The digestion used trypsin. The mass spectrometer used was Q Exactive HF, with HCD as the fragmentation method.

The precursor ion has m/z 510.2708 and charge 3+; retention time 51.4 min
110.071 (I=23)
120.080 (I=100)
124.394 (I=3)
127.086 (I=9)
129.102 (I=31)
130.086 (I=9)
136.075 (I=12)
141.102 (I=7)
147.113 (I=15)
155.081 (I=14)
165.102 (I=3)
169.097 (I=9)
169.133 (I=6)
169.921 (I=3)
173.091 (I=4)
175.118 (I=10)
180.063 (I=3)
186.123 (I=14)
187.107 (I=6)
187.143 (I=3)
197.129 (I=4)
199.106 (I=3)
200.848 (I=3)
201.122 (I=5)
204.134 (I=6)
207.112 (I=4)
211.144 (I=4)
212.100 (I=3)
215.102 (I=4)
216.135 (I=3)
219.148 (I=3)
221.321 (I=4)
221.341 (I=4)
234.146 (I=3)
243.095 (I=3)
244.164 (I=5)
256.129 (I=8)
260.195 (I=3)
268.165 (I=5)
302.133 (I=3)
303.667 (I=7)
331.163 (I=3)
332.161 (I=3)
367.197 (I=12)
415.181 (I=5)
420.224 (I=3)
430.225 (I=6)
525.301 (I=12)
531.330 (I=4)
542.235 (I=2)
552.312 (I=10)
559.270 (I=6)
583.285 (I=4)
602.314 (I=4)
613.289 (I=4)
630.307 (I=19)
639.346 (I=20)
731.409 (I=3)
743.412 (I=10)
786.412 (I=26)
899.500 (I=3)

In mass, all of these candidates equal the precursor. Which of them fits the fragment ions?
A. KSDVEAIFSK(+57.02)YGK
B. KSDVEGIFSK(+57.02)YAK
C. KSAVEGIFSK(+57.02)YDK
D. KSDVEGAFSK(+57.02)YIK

Choice A, KSDVEAIFSK(+57.02)YGK.

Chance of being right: 0.90
Assignments: {"120.080": "imm(F)", "129.102": "y(1)-H2O", "130.086": "y(1)-NH3", "136.075": "imm(Y)", "147.113": "y(1)", "186.123": "y(2)-H2O", "187.107": "y(2)-NH3", "199.106": "b(2)-NH3", "204.134": "y(2)", "215.102": "DV internal", "216.135": "b(2)", "302.133": "SDV internal", "331.163": "b(3)", "367.197": "y(3)", "415.181": "DVEA internal", "420.224": "FSK(+57.02) internal", "430.225": "b(4)", "552.312": "y(4)", "559.270": "b(5)", "583.285": "FSK(+57.02)Y internal", "602.314": "a(6)", "613.289": "b(6)-NH3", "630.307": "b(6)", "639.346": "y(5)", "786.412": "y(6)", "899.500": "y(7)"}